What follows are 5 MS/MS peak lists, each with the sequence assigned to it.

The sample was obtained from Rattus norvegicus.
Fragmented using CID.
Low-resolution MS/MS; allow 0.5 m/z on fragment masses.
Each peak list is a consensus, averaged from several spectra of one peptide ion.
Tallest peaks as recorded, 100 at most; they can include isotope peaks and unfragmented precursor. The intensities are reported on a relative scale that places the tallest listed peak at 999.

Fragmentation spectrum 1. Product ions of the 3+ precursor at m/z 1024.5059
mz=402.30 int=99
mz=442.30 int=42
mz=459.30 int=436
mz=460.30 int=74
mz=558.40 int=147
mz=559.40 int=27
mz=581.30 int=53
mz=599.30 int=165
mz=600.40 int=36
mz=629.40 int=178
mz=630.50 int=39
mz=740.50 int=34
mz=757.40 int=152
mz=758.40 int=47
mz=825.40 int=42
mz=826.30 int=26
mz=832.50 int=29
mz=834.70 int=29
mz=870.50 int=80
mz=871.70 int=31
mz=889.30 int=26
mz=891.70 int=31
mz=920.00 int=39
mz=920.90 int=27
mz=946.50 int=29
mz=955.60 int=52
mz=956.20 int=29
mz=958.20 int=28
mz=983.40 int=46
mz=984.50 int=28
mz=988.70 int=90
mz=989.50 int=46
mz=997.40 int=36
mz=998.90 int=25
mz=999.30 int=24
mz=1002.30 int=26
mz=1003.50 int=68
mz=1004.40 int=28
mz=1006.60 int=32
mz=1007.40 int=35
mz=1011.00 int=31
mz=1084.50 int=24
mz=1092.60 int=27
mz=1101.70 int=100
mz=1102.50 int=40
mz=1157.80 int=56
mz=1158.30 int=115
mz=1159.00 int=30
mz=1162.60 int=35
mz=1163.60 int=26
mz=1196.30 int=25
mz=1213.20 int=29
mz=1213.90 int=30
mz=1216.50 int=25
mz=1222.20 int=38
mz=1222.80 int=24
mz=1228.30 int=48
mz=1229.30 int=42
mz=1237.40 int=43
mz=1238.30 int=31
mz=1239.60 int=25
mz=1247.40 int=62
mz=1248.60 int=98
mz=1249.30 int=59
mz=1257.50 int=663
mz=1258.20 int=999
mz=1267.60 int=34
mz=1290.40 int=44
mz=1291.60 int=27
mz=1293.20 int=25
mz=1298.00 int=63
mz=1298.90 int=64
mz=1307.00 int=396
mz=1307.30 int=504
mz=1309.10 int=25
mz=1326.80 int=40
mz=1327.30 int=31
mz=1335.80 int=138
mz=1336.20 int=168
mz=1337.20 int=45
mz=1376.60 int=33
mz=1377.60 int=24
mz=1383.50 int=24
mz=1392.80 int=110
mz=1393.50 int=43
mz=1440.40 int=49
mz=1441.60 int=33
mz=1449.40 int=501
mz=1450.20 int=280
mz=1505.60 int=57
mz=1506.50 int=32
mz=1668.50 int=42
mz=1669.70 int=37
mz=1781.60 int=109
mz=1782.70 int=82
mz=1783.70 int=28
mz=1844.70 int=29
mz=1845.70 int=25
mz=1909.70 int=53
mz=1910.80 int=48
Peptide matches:
#1 C[+39.9949]LTKLPEGTTYEEYLGAEYLQAVGNIR, probability 0.99
PTMs: cyclised carbamidomethylation on C1
Peaks accounted for: 402.30 y3 | 459.30 y4 | 460.30 y4 13C | 558.40 y5 | 559.40 y5 13C | 581.30 b5-H2O | 599.30 b5 | 600.40 b5 13C | 629.40 y6 | 630.50 y6 13C | 757.40 y7 | 758.40 y7 13C | 825.40 b7 | 826.30 b7 13C | 870.50 y8 | 920.00 b16^2+ | 983.40 b9 | 984.50 b9 13C | 1084.50 b10 | 1101.70 b19^2+ | 1158.30 b20^2+ | 1162.60 y10 | 1163.60 y10 13C | 1222.20 b21^2+ | 1248.60 b22-H2O^2+ | 1257.50 b22^2+ | 1307.30 b23^2+ | 1335.80 b24^2+ | 1376.60 b12 | 1377.60 b12 13C | 1392.80 b25^2+ | 1449.40 b26^2+ | 1505.60 b13 | 1506.50 b13 13C

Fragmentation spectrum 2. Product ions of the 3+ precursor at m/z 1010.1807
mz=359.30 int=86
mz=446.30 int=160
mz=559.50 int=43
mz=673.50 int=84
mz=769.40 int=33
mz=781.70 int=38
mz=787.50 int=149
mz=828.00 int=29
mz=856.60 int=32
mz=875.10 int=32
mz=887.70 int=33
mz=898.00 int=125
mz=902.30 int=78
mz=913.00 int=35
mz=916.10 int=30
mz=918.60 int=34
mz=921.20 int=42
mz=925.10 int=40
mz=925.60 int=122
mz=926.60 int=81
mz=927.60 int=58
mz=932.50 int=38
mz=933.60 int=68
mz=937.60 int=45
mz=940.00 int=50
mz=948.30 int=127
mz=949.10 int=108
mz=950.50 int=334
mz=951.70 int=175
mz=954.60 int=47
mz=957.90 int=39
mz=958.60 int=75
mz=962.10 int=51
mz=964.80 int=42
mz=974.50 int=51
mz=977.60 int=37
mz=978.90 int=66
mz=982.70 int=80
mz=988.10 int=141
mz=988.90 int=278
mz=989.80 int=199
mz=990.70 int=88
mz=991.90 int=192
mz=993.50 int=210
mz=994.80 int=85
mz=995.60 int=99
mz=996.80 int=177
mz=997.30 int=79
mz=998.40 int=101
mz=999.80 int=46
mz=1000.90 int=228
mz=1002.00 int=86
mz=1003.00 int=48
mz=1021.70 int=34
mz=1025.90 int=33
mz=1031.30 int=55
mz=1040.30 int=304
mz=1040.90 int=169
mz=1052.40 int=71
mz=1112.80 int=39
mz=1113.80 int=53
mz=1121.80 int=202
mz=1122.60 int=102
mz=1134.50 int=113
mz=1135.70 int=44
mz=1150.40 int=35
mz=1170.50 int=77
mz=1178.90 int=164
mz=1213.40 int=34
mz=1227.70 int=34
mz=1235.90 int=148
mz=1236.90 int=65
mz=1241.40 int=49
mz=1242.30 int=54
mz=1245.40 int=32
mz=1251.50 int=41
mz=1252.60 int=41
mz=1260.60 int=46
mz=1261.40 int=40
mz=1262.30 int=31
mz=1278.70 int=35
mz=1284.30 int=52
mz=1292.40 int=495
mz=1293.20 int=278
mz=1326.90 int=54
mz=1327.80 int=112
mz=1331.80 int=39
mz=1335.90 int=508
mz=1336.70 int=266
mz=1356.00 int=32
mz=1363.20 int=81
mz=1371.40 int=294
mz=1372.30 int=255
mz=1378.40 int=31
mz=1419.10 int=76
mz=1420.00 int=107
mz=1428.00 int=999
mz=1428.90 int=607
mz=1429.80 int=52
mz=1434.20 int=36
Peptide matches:
#1 ASHAAAYPWEGVNALDAAVLAYNNLSALR, probability 0.99
PTMs: none
Peaks accounted for: 359.30 y3 | 446.30 y4 | 559.50 y5 | 673.50 y6 | 787.50 y7 | 932.50 y8-H2O | 948.30 b19^2+ | 950.50 y8 | 995.60 b20-H2O^2+ | 1021.70 y9 | 1040.30 b21^2+ | 1121.80 b22^2+ or y21-H2O^2+ | 1134.50 y10 | 1135.70 y10 13C | 1178.90 b23^2+ or y22^2+ | 1235.90 b24^2+ | 1292.40 b25^2+ | 1331.80 y25^2+ | 1335.90 b26^2+ | 1371.40 b27^2+ | 1428.00 b28^2+

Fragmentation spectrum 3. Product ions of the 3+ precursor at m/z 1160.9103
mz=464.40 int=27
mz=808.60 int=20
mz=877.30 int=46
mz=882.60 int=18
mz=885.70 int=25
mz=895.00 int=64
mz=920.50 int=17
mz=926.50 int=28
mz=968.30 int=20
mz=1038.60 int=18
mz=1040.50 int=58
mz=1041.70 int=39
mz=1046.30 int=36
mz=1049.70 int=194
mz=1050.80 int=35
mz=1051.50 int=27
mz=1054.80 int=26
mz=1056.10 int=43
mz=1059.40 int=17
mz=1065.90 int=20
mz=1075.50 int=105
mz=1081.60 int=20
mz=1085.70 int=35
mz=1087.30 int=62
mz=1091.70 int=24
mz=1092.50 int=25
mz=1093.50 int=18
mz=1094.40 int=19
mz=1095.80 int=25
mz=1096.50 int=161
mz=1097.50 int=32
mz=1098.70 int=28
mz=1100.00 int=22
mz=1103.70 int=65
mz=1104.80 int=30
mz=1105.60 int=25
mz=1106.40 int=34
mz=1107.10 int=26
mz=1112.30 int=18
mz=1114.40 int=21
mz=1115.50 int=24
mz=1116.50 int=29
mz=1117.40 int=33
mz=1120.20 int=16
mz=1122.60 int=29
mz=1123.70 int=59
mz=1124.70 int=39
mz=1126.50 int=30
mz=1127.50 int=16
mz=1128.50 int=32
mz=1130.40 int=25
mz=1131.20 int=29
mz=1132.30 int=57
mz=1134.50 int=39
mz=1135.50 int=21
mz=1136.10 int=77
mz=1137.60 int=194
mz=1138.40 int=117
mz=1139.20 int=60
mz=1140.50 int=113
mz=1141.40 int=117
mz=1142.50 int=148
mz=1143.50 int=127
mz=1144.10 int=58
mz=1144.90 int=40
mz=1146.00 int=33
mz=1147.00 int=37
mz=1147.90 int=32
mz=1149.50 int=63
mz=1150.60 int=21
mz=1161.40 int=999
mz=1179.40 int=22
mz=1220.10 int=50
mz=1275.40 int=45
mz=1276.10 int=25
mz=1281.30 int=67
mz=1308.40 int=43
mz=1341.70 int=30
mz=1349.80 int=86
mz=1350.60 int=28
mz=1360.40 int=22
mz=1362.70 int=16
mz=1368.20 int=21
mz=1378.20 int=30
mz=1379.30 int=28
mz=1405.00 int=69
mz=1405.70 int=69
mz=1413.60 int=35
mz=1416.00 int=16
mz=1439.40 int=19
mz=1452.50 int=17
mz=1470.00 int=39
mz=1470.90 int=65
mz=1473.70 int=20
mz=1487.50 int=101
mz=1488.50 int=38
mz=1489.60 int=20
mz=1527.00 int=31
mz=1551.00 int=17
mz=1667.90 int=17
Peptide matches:
#1 GEEILIQHSTAEGSGGLGEKPDALSQELVMEGAK, probability 0.90
PTMs: none
Peaks accounted for: 808.60 y15^2+ | 920.50 b8 | 1046.30 b21^2+ | 1056.10 y31^3+ | 1087.30 y22^2+ | 1103.70 b22^2+ | 1281.30 y26^2+ | 1349.80 y27^2+ | 1413.60 y28^2+ | 1452.50 b14 | 1473.70 b29^2+ | 1487.50 y14 | 1488.50 y14 13C | 1527.00 y30^2+ | 1667.90 b33^2+

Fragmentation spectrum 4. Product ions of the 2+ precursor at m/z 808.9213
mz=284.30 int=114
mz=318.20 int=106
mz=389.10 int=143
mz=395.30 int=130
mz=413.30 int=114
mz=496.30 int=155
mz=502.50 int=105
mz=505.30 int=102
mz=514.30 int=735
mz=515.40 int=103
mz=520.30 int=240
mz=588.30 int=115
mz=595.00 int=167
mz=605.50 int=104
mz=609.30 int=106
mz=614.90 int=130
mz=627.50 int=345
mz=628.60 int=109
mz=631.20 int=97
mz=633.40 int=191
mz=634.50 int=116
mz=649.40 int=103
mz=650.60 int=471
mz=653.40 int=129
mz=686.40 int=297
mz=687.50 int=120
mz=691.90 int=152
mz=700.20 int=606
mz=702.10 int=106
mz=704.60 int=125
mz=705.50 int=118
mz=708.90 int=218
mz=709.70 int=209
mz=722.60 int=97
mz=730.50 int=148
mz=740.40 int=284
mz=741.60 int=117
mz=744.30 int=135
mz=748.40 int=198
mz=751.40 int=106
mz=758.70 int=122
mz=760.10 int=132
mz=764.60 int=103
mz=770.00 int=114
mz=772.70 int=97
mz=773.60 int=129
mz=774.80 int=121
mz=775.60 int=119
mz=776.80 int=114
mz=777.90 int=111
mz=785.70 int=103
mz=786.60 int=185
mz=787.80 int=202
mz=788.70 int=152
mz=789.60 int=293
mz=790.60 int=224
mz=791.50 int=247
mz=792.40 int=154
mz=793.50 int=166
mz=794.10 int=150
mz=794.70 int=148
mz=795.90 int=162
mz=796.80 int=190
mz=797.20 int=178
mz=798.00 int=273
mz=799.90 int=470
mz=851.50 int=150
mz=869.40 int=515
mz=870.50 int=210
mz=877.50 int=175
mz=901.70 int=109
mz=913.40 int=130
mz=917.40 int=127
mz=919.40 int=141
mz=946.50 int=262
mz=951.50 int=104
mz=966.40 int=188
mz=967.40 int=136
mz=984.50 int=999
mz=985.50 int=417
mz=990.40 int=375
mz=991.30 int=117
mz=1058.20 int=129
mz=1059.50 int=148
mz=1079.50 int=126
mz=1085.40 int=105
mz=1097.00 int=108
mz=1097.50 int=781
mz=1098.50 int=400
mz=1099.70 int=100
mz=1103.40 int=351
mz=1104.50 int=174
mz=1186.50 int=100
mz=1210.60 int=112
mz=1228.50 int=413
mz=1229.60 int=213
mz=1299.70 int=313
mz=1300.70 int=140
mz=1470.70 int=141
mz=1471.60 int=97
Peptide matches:
#1 AFVAMLDELLTEHK, probability 0.99
PTMs: none
Peaks accounted for: 284.30 y2 | 318.20 b3 | 389.10 b4 | 413.30 y3 | 514.30 y4 | 515.40 y4 13C | 520.30 b5 | 609.30 y5-H2O | 614.90 y10^2+ | 627.50 y5 | 628.60 y5 13C | 633.40 b6 | 650.60 y11^2+ | 700.20 y12^2+ | 740.40 y6 | 741.60 y6 13C | 748.40 b7 | 773.60 y13^2+ | 799.90 parent-H2O^2+ | 869.40 y7 | 870.50 y7 13C | 877.50 b8 | 984.50 y8 | 985.50 y8 13C | 990.40 b9 | 991.30 b9 13C | 1097.50 y9 | 1098.50 y9 13C | 1103.40 b10 | 1104.50 b10 13C | 1186.50 b11-H2O | 1210.60 y10-H2O | 1228.50 y10 | 1229.60 y10 13C | 1299.70 y11 | 1300.70 y11 13C | 1470.70 b13 | 1471.60 b13 13C

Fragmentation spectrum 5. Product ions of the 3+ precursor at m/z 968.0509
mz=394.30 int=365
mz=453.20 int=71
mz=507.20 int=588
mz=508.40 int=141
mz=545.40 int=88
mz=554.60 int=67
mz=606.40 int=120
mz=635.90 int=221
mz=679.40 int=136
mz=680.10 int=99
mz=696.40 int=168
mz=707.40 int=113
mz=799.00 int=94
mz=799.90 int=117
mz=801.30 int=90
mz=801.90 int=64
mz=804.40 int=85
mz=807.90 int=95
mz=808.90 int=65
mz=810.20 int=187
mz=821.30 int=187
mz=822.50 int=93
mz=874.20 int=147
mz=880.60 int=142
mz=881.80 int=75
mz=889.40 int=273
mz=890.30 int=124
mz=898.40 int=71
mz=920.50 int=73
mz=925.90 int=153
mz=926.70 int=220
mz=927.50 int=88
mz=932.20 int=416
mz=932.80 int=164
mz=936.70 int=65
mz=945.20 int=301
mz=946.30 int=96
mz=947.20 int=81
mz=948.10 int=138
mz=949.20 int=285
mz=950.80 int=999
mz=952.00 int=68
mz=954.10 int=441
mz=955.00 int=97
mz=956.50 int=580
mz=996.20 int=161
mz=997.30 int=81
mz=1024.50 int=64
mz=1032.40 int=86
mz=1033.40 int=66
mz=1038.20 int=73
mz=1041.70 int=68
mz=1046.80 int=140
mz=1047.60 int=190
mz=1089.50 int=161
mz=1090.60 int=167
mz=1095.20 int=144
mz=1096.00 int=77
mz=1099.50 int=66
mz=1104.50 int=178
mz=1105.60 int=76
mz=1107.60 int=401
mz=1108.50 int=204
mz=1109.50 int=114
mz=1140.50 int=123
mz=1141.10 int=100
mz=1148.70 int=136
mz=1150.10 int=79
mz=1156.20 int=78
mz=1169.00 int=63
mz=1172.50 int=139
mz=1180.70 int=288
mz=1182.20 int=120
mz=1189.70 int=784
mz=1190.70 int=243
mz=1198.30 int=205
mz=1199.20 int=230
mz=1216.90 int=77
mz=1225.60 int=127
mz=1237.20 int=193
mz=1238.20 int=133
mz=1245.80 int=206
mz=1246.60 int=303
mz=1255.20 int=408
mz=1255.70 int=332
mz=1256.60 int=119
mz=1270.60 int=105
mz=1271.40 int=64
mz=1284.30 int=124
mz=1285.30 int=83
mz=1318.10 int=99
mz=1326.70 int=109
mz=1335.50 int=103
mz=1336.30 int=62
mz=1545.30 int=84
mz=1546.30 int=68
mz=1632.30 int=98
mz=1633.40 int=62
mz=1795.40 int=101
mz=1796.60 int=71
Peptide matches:
#1 C[+57.0215]YENENGEC[+57.0215]QC[+57.0215]TSYGTQNTVIC[+57.0215]SK, probability 0.99
PTMs: carbamidomethylation on C1, carbamidomethylation on C9, carbamidomethylation on C11 and carbamidomethylation on C22
Peaks accounted for: 394.30 y3 | 453.20 b3 | 507.20 y4 | 508.40 y4 13C | 606.40 y5 | 635.90 y11^2+ | 679.40 y12^2+ | 707.40 y6 | 804.40 y7-NH3 | 807.90 b13-H2O^2+ | 810.20 b6 | 821.30 y7 | 874.20 y15^2+ | 889.40 b14-H2O^2+ | 898.40 b14^2+ | 926.70 b15^2+ | 949.20 y8 | 954.10 y16^2+ | 996.20 b8 | 997.30 b8 13C | 1032.40 y9-H2O or b17-H2O^2+ | 1041.70 b17^2+ | 1046.80 y18^2+ | 1089.50 y10-H2O or b18-H2O^2+ | 1107.60 y10 | 1108.50 y10 13C | 1156.20 b9 | 1189.70 b20-H2O^2+ | 1198.30 b20^2+ | 1225.60 y21^2+ | 1255.20 b21^2+ | 1270.60 y11 | 1271.40 y11 13C | 1284.30 b10 | 1285.30 b10 13C | 1335.50 b22^2+ | 1545.30 b12 | 1546.30 b12 13C | 1632.30 b13 | 1633.40 b13 13C | 1795.40 b14 | 1796.60 b14 13C